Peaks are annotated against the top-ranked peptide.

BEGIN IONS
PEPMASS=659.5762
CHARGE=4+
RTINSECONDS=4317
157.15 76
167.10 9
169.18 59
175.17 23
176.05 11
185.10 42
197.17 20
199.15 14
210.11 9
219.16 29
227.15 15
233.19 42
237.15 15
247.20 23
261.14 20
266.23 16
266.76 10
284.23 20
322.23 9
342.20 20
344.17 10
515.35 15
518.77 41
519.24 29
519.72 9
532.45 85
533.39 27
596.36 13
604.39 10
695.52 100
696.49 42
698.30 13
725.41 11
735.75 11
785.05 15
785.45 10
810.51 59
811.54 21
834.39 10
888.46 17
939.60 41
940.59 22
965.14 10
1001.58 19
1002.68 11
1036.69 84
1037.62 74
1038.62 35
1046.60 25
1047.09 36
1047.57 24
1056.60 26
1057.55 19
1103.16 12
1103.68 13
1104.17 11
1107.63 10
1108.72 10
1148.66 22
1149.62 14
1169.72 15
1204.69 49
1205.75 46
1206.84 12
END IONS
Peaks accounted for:
175.17 → y1+
322.23 → y2+
532.45 → y4+
266.76 → y4++
695.52 → y5+
810.51 → y6+
939.60 → y7+
1036.69 → y8+
518.77 → y8++
1107.63 → y9+
1204.69 → y10+
965.14 → y16++
1046.60 → y17++
698.30 → y17+++
1103.16 → y18++
785.05 → y19+++
185.10 → b2+
284.23 → b3+
515.35 → y4-NH3+
167.10 → b2-H2O+
266.23 → b3-H2O+
1148.66 → b20-H2O++
157.15 → a2+
533.39 → y4+ isotope
696.49 → y5+ isotope
811.54 → y6+ isotope
940.59 → y7+ isotope
1205.75 → y10+ isotope
Interpretation: SPVFLYEDH(cam)TGKPAPEDYPLFR
Match confidence: 45%
Runners-up: SPVFLYE(cam)DHTGKPAPEDYPLFR (prob. 15%); SPVFLYED(cam)HTGKPAPEDYPLFR (prob. 10%); SPVFLYEDHTGK(cam)PAPEDYPLFR (prob. 5%)
Same sequence; the site is what is uncertain.

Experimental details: Peptides were produced with trypsin as the protease. Precursor fragmentation: HCD. Fragment masses are of low resolution, good to about 0.5 m/z.